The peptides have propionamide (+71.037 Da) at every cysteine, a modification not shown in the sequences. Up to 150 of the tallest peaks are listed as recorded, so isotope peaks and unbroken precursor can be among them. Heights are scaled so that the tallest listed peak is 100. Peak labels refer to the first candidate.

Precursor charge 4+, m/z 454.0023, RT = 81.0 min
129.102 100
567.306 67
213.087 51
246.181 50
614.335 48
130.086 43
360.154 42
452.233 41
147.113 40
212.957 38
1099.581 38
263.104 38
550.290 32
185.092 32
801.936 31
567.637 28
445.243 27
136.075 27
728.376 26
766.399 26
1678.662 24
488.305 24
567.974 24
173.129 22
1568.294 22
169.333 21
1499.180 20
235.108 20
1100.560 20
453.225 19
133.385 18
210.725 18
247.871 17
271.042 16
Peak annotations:
y1: 147.113
y2: 246.181
y4: 488.305
y6: 766.399
y7²⁺: 452.233
y9: 1099.581
y9²⁺: 550.290
y10²⁺: 614.335
y13²⁺: 801.936
y14³⁺: 567.306
y1-H2O: 129.102
y1-NH3: 130.086
int. PD-CO: 185.092
int. PD: 213.087
int. DF-CO: 235.108
int. DF: 263.104
int. PDF: 360.154
imm Y: 136.075
y14³⁺ M+1: 567.637
y14³⁺ M+2: 567.974
Best match: LPDFIKPVHYDLEVK (99%)
PTMs: none; Molecular formula: C87H133N19O23; Calculated monoisotopic mass: 1811.9822 Da; Mass error: -1.1 ppm; Matched intensity: 72%; Cleavages seen: 9 of 14; Protein: Glutamyl aminopeptidase (ENPEP, Q32LQ0); Residues: 95-109; Precursor neutral mass: 1811.980 Da; Order not fixed by the main ion series: D3-I5, P7-V8, Y10-D11, L12-E13

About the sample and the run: The analysed material came from Bos taurus. Experimental condition: strain: German Holstein; material: kidney cortex and medulla; medium: total mixed ration, 15% crude protein. Proteolysis: trypsin. Instrument used: Q Exactive HF.